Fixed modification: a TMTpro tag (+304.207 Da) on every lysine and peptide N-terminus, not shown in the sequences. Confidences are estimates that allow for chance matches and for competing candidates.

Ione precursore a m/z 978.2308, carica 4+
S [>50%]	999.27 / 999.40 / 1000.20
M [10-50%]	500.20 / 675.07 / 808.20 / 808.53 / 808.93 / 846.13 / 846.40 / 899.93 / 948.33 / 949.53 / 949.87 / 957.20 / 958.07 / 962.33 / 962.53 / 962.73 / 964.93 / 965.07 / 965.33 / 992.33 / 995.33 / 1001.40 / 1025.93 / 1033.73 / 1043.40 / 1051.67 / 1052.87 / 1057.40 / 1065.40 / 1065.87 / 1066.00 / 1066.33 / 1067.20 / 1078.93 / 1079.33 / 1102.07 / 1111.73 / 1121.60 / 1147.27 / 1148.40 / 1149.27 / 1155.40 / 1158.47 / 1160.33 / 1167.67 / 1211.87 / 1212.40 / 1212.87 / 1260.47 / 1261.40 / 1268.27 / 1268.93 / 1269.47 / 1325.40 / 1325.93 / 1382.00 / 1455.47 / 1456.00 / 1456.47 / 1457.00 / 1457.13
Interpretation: ADNN[+0.9840]FNKEQQNAFYEILNM[+15.9949]PNLNEEQR at M+1 (0.45)
Measured neutral mass: 3908.894 Da (M+1 peak)
Fragment annotation: [(675.07, "y5+"), (999.40, "y8+"), (500.20, "y8++"), (1260.47, "y10+"), (808.20, "y13++"), (899.93, "b10++"), (957.20, "b11++"), (992.33, "b12++"), (1065.87, "b13++"), (1212.40, "b15++"), (1268.93, "b16++"), (1325.40, "b17++"), (1382.00, "b18++"), (1456.00, "b19++")]

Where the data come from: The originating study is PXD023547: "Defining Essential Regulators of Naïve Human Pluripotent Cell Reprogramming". The sample originates from Homo sapiens. Experimental condition: material: pluripotent stem cell chromatin; extract: anti-PCGF3+5 chromatin immunoprecipitation (RIME). The proteins underwent trypsin digestion. Instrument: Orbitrap Fusion Lumos (fragmentation by CID). MS2 resolution: low (0.5 m/z tolerance).